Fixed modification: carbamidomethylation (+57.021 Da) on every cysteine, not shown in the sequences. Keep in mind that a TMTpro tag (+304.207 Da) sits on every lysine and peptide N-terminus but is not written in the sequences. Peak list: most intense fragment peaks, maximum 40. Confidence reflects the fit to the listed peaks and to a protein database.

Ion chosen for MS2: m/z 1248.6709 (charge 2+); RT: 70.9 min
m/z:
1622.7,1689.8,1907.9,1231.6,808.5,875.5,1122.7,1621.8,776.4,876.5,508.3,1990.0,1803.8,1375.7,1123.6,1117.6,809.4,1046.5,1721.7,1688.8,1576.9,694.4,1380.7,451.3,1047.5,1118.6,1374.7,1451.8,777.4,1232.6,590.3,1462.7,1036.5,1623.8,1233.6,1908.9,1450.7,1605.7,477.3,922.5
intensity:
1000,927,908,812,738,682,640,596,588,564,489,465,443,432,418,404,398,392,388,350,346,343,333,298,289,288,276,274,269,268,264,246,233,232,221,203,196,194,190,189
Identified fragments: 451.3 (y(1) +K), 508.3 (y(2) +G), 694.4 (y(3) +W), 808.5 (y(4) +N), 1122.7 (y(7) +SNI), 1450.7 (y(10) +AEQ), 1621.8 (y(12) +GN), 477.3 (b(2) +AT), 590.3 (b(3) +I), 776.4 (b(5) +GE), 875.5 (b(6) +V), 1046.5 (b(8) +GN), 1117.6 (b(9) +A), 1374.7 (b(11) +EQ), 1688.8 (b(14) +SNI), 777.4 (b(5) isotope), 809.4 (y(4) isotope), 1047.5 (b(8) isotope), 1118.6 (b(9) isotope), 1123.6 (y(7) isotope)
ID: ATIGEVGNAEQSNINWGK - very high, 99%
Formula: C96[13C]14H176N26[15N]4O35
Cleavages seen: 11 of 17
From protein: Large ribosomal subunit protein uL2 (rplB, A0A291QE81)
Position in protein: 191-208
Residues whose order the peaks leave open: A1-T2, G4-E5, G7-N8, E10-Q11, S12-I14

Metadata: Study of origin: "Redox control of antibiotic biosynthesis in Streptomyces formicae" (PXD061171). The sample originates from Streptomyces formicae. Recorded for this sample: material: whole-cell biomass; medium: SFM agar; time: 5 days growth. Enzyme used for proteolysis: trypsin. Spectra from Orbitrap Eclipse, fragmentation method CID. Fragments were measured at unit resolution, so match them within 0.5 m/z.